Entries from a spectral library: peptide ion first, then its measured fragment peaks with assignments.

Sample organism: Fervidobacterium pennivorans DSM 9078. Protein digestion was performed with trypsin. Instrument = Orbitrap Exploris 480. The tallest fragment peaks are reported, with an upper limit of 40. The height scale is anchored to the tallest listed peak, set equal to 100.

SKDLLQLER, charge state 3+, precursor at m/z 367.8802
[120.081,81%], [129.102,100%], [147.113,16%], [158.093,10%] "y1-NH3", [169.134,15%],
[175.119,63%] "y1", [197.129,18%], [199.180,10%], [201.123,13%], [208.629,15%],
[216.134,13%] "b2", [226.155,11%], [226.560,39%], [242.659,28%], [264.151,15%] "y4-H2O(2+)",
[265.171,21%], [269.125,10%], [275.209,14%], [283.177,40%], [304.162,40%] "y2",
[311.171,11%], [313.152,13%] "b3-H2O", [331.162,29%] "b3", [357.213,10%] "internal KDL", [385.208,33%],
[396.259,19%], [399.224,14%], [415.267,14%], [416.255,11%], [417.246,88%] "y3",
[424.254,23%], [433.277,55%], [444.244,61%] "b4", [527.296,12%] "y4-H2O", [528.278,93%] "y4-NH3",
[532.342,21%], [543.328,16%], [545.304,52%] "y4", [557.330,10%] "b5", [571.329,17%]
Reliability: 99%

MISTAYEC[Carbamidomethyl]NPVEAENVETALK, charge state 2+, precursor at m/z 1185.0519
[129.102,7%] "y1-H2O", [136.075,10%] "imm(Y)", [147.113,10%] "y1", [217.137,32%] "a2", [226.547,20%],
[242.113,17%] "internal STA-H2O", [245.131,24%] "b2", [260.125,8%] "internal STA", [260.196,9%] "y2", [276.134,11%],
[331.234,10%] "y3", [373.197,21%], [390.177,16%], [391.166,9%], [397.193,10%],
[415.201,12%] "b4-H2O", [432.282,17%] "y4", [438.234,9%], [458.241,8%], [486.238,18%] "b5-H2O",
[503.262,8%], [504.251,11%] "b5", [536.247,11%], [561.323,22%] "y5", [660.391,10%] "y6",
[682.355,100%], [774.438,18%] "y7", [903.480,20%] "y8", [974.514,37%] "y9", [1103.556,36%] "y10",
[1166.603,13%], [1167.589,38%], [1202.630,10%] "y11", [1299.677,94%] "y12", [1413.723,26%] "y13",
[1573.753,28%] "y14", [1702.807,22%] "y15", [1703.785,20%], [1704.757,8%], [1865.860,18%] "y16"
Reliability: 99%

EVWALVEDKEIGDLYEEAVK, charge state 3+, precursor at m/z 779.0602
[120.081,21%], [129.102,41%] "y1-H2O", [130.065,11%], [136.076,30%] "imm(Y)", [147.113,19%] "y1",
[159.091,100%] "imm(W)", [183.113,15%], [185.165,10%], [187.087,11%], [201.123,58%] "a2",
[226.562,27%], [228.135,12%], [229.117,16%] "b2", [258.123,14%] "internal WA", [326.170,16%],
[373.147,11%], [397.186,24%] "b3-H2O", [468.222,16%] "b4-H2O", [486.233,11%] "b4", [536.309,19%],
[569.328,21%], [575.298,10%] "y5", [714.369,12%], [738.367,18%] "y6", [851.449,9%] "y7",
[868.936,14%] "y15(2+)", [925.482,11%] "y16(2+)", [926.993,16%], [960.989,12%] "y17(2+)", [1019.534,24%],
[1023.496,41%] "y9", [1054.537,14%], [1072.534,12%], [1083.531,25%], [1087.503,11%],
[1136.582,18%] "y10", [1200.594,9%], [1215.593,9%], [1265.615,17%] "y11", [1328.647,18%]
Reliability: 99%